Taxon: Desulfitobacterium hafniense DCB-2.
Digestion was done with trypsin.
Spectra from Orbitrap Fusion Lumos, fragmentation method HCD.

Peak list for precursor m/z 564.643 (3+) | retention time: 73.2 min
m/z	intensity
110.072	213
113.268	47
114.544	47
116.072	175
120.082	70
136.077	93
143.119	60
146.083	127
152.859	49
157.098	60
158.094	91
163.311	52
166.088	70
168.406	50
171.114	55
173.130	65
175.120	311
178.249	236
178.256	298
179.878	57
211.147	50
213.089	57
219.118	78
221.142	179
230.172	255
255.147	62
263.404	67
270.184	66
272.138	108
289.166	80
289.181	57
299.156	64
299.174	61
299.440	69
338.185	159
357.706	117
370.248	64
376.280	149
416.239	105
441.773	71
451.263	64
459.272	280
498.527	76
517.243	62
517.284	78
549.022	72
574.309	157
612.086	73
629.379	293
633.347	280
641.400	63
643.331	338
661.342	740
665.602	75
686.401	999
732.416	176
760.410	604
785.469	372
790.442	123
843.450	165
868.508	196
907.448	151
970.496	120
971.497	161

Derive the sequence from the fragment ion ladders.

The neutral mass of the precursor (m/z 564.643, 3+) is 1690.907 Da.

y-ion ladder, read starting at the C-terminus, from H2O plus a proton (19.018):
y1 175.120: +156.102 = R
y2 289.166: +114.046 = N
y4 459.272: +170.106 = maybe A + V, or G + L/I; order not shown
y6 629.379: +170.107 = maybe A + V, or G + L/I; order not shown
y7 686.401: +57.022 = G
y8 785.469: +99.068 = V
Interval from the last y ion to the full peptide (MH+): 906.45 = a stretch of undetermined residues

b series, read from the N-terminus, starting from a proton (1.007):
b? 416.239: +415.232 = maybe W, or A + D, or E + G, after taking off the terminal +229.16; order not shown
b? 517.284: +101.045 = T
b? 574.309: +57.025 = G
b? 661.342: +87.033 = S
b? 760.410: +99.068 = V
b? 907.448: +147.038 = M(+15.99)

These singly charged ions give only part of the sequence: (415.232 Da)TGSVM[+15.9949]VG(170.107 Da)(170.106 Da)NR.

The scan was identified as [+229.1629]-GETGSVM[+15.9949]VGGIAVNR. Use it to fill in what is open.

415.232: [+229.1629]-GE, 415.227 by calculation
170.107: GI, 170.106 by calculation
170.106: AV, 170.106 by calculation
Calculated mass 1690.888 Da; observed 1690.907 Da.

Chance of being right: 0.99
Labelled peaks: 143.119 is internal GI-CO, 157.098 is internal VG, 158.094 is y1-NH3, 171.114 is internal GI, 175.120 is y1, 230.172 is intact tag, 272.138 is y2-NH3, 289.166 is y2, 299.174 is internal GGIA, 416.239 is b2, 459.272 is y4, 517.284 is b3, 574.309 is b4, 629.379 is y6, 633.347 is a5, 643.331 is b5-H2O, 661.342 is b5, 686.401 is y7, 732.416 is a6, 760.410 is b6, 785.469 is y8, 843.450 is b7-CH4SO, 868.508 is y9-CH4SO, 907.448 is b7